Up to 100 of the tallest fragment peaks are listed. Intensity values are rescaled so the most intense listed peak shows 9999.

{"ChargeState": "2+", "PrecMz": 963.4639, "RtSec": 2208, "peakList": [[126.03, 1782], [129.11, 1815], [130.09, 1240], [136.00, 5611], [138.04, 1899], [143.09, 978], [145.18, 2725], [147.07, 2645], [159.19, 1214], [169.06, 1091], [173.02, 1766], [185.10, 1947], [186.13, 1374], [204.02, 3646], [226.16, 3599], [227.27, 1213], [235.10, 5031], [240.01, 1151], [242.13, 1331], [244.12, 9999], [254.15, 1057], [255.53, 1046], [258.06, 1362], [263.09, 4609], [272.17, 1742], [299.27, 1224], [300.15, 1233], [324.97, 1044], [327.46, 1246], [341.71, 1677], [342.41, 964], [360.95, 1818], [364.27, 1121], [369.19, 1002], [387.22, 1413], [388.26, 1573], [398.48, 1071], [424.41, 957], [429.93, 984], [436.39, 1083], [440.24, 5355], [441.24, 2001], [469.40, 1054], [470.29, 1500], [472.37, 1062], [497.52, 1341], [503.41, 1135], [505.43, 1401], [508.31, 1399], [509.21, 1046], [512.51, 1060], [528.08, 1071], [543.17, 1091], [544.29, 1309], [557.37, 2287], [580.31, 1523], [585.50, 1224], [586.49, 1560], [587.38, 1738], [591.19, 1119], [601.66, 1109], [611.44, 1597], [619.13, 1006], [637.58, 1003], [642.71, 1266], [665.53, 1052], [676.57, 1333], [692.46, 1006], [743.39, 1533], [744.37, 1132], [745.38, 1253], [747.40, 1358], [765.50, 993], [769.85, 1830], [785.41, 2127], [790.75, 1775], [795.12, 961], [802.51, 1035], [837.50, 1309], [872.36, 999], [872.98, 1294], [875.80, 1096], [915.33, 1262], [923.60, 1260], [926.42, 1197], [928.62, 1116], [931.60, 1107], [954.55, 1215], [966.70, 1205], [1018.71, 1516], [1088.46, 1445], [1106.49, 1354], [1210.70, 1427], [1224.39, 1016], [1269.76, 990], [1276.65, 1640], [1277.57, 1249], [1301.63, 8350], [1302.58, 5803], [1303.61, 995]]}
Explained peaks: 129.11 y1-H2O | 147.07 y1 | 226.16 y2-H2O | 235.10 a2 | 244.12 y2 | 263.09 b2 | 364.27 b3 | 440.24 y4 | 441.24 y4 13C | 587.38 y5 | 785.41 y7-NH3 | 802.51 y7 | 931.60 y8 | 954.55 parent-H2O++ | 1106.49 b10-H2O | 1276.65 y11 | 1277.57 y11 13C
Top hit: YVTANTDTEEQSFPVPK (99%)
Formula: C85H128N20O31
Error: +4.1 ppm
Cleavages seen: 9 of 16
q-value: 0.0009
Order not shown by the fragments: Y1-V2, A4-T6, D7-E9, Q11-S12, P14-V15

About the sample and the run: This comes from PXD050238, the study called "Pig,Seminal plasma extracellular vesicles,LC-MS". Taxonomy: Sus scrofa domesticus. The proteins were cleaved with trypsin. Fragmentation: HCD; instrument: Orbitrap Fusion. The fragment scans are low resolution (about ±0.5 m/z).